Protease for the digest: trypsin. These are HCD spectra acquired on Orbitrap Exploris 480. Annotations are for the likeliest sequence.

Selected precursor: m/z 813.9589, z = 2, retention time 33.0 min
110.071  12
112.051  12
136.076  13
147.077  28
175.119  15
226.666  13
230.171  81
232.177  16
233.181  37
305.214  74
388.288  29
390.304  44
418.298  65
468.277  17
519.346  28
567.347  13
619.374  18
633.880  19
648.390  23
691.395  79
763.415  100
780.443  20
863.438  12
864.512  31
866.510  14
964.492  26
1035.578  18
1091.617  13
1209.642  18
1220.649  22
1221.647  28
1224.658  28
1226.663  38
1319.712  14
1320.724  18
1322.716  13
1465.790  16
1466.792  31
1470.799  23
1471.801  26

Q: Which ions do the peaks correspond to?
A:
147.077,y1 +Q
864.512,y5
418.298,b1 +[TMTpro]-L
519.346,b2 +T
648.390,b3 +E
763.415,b4 +D
633.880,b6^2 +K[TMTpro]A
691.395,b7^2 +D
390.304,a1
619.374,int(DK[TMTpro]A)
305.214,tag ion

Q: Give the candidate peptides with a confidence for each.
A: [TMTpro]-LTEDK[TMTpro]ADVQ (confidence 99%)

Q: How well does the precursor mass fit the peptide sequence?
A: The error is -5.5 ppm relative to the theoretical m/z of 813.9633.

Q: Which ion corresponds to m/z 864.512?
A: It is y5 at m/z 864.512: the last 5 residues (KADVQ), charge 1+.